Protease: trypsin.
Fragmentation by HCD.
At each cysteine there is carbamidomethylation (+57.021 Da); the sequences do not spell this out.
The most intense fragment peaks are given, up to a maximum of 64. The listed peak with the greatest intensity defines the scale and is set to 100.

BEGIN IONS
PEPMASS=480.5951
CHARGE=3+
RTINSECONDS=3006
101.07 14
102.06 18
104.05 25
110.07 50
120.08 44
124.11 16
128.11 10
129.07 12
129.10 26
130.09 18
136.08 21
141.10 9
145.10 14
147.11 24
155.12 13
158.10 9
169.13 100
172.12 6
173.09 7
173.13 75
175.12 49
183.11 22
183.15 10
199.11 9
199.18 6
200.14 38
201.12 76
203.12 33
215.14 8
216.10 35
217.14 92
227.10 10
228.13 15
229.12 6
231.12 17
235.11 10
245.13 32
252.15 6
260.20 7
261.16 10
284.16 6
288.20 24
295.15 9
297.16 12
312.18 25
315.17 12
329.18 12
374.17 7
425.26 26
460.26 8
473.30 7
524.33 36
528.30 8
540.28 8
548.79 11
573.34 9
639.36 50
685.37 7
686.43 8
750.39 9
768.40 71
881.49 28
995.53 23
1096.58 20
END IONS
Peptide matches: {"IMVTNIEDVIHR": "secure"}
Molecular formula: C62H106N18O19S
Intensity explained: 43%
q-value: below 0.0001
Observed mass: 1438.763 Da
Order not shown by the fragments: I1-M2
Peak assignments: 102.06 = imm E | 104.05 = imm M | 110.07 = imm H | 175.12 = y1 | 217.14 = a2 | 245.13 = b2 | 295.15 = y2-NH3 | 297.16 = int. VTN-H2O | 312.18 = y2 | 315.17 = int. VTN | 329.18 = int. TNI | 425.26 = y3 | 524.33 = y4 | 540.28 = y9-NH3^2 | 548.79 = y9^2 | 639.36 = y5 | 750.39 = y6-H2O | 768.40 = y6 | 881.49 = y7 | 995.53 = y8 | 1096.58 = y9